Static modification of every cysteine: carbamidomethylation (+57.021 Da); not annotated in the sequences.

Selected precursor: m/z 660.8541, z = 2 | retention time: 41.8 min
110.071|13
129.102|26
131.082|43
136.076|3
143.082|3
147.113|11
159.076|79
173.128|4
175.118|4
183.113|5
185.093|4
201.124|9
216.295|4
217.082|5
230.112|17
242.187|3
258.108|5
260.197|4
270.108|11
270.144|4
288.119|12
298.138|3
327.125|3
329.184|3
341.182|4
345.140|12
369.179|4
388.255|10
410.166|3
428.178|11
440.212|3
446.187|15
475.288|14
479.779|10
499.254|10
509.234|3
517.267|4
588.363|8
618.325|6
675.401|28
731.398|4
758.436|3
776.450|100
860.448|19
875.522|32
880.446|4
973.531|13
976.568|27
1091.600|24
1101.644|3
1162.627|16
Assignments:
147.113,y1
260.197,y2
388.255,y4
475.288,y5
675.401,y7
776.450,y8
875.522,y9
976.568,y10
1091.600,y11
1162.627,y12
159.076,b2
230.112,b3
345.140,b4
446.187,b5
129.102,y1-H2O
242.187,y2-H2O
758.436,y8-H2O
479.779,y10-H2O++
327.125,b4-H2O
428.178,b5-H2O
131.082,a2
143.082,internal-AA
173.128,internal-TV-CO
183.113,internal-TV-H2O
201.124,internal-TV
217.082,internal-DT
258.108,internal-AAD
270.108,internal-ADT-H2O
288.119,internal-ADT
329.184,internal-LSGA
Putative peptide: SAADTVTSLSGAIK
Match probability: 0.99
Could also be: n/a
Mods: none | Monoisotopic mass: 1319.6933 Da | Precursor error: +0.3 ppm | Explained intensity: 82% | Backbone bonds with an ion: 10 of 13

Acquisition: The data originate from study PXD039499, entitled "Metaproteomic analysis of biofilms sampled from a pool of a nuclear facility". Sample details: organism: biofilm bacterial community (Sphingomonas, Caulobacter, Acidovorax); material: biofilm scraped from pool wall; setting: storage pool for radioactive materials in a nuclear facility. The peptides come from proteins digested with trypsin. Recorded on Q Exactive HF.